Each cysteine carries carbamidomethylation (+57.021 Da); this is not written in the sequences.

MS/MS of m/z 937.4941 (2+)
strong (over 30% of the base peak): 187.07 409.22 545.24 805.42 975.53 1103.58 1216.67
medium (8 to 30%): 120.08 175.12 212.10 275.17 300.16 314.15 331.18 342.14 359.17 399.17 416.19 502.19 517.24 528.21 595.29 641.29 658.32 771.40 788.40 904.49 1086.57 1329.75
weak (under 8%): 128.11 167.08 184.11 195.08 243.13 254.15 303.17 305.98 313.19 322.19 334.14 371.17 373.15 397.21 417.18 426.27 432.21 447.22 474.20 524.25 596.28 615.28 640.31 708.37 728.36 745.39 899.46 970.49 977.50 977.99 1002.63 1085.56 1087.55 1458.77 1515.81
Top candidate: [+26.0157]-QGFGELLQAVPLADSFR (90%)
Precursor mass error: +0.1 ppm | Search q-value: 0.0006 | From protein: DNA repair nuclease/redox regulator APEX1 (APEX1, P27695) | Position in protein: 238-254 | Order taken from the database: Q1-G2
What each peak is: y1 (175.12), y2 (322.19), y3 (409.22), y4 (524.25), y5 (595.29), y6 (708.37), y7 (805.42), y8 (904.49), y9 (975.53), y10 (1103.58), y11 (1216.67), y12 (1329.75), y14 (1515.81), b2 (212.10), b3 (359.17), b4 (416.19), b5 (545.24), b6 (658.32), b7 (771.40), b8 (899.46), b9 (970.49), y7-NH3 (788.40), y10-H2O (1085.56), y10-NH3 (1086.57), b2-NH3 (195.08), b3-NH3 (342.14), b4-NH3 (399.17), b5-NH3 (528.21), b6-H2O (640.31), b6-NH3 (641.29), a2 (184.11), a3 (331.18), a5 (517.24), internal GE (187.07), internal EL (243.13), internal GEL (300.16), internal LQA (313.19), internal FGE (334.14), internal PLAD (397.21), internal LLQA (426.27), internal FGEL (447.22), immonium F (120.08)

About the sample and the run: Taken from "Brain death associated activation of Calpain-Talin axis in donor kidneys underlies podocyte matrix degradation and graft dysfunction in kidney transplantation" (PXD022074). In terms of species, the sample is from Homo sapiens. Protein digestion was performed with trypsin. The measurements were made on Q Exactive HF.